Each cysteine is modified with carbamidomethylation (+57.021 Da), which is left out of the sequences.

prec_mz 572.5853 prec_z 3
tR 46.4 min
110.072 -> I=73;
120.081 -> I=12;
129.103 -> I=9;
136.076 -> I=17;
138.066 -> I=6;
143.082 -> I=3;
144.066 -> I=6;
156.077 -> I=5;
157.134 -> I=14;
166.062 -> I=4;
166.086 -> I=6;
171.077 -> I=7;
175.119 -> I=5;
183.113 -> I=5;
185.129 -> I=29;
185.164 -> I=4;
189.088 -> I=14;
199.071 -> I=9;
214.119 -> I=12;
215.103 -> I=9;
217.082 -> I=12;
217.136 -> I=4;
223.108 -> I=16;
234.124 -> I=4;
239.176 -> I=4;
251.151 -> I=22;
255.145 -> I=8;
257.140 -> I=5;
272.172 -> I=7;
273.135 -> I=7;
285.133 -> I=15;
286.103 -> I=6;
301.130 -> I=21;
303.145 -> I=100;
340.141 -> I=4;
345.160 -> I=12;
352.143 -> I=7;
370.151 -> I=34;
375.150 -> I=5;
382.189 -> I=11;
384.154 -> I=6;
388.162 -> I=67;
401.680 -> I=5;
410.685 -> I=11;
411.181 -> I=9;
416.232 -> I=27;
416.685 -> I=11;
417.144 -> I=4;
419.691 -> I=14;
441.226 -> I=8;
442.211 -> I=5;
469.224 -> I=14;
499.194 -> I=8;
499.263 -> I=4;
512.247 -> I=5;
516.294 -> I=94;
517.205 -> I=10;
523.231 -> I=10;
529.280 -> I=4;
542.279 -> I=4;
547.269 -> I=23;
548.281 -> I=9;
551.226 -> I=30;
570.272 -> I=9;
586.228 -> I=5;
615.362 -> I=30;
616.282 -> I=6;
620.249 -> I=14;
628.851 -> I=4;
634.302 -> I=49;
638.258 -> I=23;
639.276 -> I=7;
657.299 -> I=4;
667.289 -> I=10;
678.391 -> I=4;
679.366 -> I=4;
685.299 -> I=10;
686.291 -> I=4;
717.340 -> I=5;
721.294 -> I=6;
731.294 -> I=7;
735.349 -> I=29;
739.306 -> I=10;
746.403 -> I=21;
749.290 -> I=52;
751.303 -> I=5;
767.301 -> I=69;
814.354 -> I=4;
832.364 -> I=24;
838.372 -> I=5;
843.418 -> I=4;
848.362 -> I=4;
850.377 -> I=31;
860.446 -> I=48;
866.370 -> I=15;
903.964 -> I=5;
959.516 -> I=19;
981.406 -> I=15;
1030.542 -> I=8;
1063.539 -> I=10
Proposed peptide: SYHYSEVDTSMLHF [99%]
PTMs: none
Molecular formula: C77H106N18O25S
Monoisotopic mass: 1714.7297 Da
Precursor error: +2.5 ppm
Intensity explained: 61%
Bonds covered: 11 of 13
Neutral mass: 1714.734 Da
Annotated peaks: y2 303.145 | immonium H 110.072 | b6 767.301 | b3 388.162 | b6-H2O 749.290 | y5 634.302 | b3-H2O 370.151 | y7 850.377 | b4 551.226 | y6 735.349 | y3 416.232 | y7-H2O 832.364 | b5 638.258 | y4 547.269 | internal LH 251.151 | internal YH 301.130 | immonium Y 136.076 | a2 223.108 | y2-H2O 285.133 | b7 866.370 | internal SMLH 469.224 | internal TS 189.088 | b5-H2O 620.249 | immonium F 120.081 | internal SE 217.082 | y7-H2O²⁺ 416.685 | internal MLH 382.189 | internal HYSE 517.205 | a6 739.306 | a4 523.231 | internal VD 215.103 | internal SE-H2O 199.071 | internal TS-H2O 171.077 | internal YH-CO 273.135 | b6²⁺ 384.154 | y1 166.086 | a7 838.372 | b6-H2O²⁺ 375.150 | y6-H2O 717.340 | b7-H2O 848.362

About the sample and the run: The specimen is from Homo sapiens. Fragmentation | HCD.